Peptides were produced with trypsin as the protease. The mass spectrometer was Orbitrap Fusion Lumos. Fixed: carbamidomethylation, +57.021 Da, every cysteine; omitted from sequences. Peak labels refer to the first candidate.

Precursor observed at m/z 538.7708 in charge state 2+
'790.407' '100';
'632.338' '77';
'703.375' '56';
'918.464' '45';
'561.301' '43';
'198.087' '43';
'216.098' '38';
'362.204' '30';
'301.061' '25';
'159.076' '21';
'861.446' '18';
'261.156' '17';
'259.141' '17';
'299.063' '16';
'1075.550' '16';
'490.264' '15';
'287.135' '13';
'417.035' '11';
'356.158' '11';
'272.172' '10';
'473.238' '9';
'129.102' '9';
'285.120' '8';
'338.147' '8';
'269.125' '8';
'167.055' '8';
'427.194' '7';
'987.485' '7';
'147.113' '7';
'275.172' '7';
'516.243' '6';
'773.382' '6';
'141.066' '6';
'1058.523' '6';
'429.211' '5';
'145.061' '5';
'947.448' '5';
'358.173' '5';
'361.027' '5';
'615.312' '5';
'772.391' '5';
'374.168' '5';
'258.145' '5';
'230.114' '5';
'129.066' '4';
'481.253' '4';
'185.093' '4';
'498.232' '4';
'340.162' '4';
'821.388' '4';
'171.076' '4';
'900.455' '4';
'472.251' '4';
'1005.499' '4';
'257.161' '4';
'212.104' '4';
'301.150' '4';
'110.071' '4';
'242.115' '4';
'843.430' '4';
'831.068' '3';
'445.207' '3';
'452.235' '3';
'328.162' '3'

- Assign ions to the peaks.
  632.338 y5; 790.407 y7 +AS; 861.446 y8 +A; 1005.499 y10 +GS; 129.066 b2 +AG; 216.098 b3 +S; 287.135 b4 +A; 358.173 b5 +A; 445.207 b6 +S; 843.430 b9 +REI; 615.312 y5-NH3; 772.391 y7-H2O; 773.382 y7-NH3; 987.485 y10-H2O; 198.087 b3-H2O; 269.125 b4-H2O; 340.162 b5-H2O; 427.194 b6-H2O; 259.141 a4; 141.066 int SA-H2O; 145.061 int GS; 159.076 int SA; 212.104 int SAA-H2O; 230.114 int SAA

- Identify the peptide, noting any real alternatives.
  AGSAASREISQ
ID confidence: 90%
Close rivals: AGSAASERISQ [10%]
The peaks leave doubt about the order of one residue pair.

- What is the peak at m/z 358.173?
  mz=358.173; ion=b5; description=the first 5 residues (AGSAA), charge 1+

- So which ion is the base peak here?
  m/z 790.407 = y7; the last 7 residues (ASREISQ), charge 1+.

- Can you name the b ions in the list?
  b2, b3, b4, b5, b6 and b9.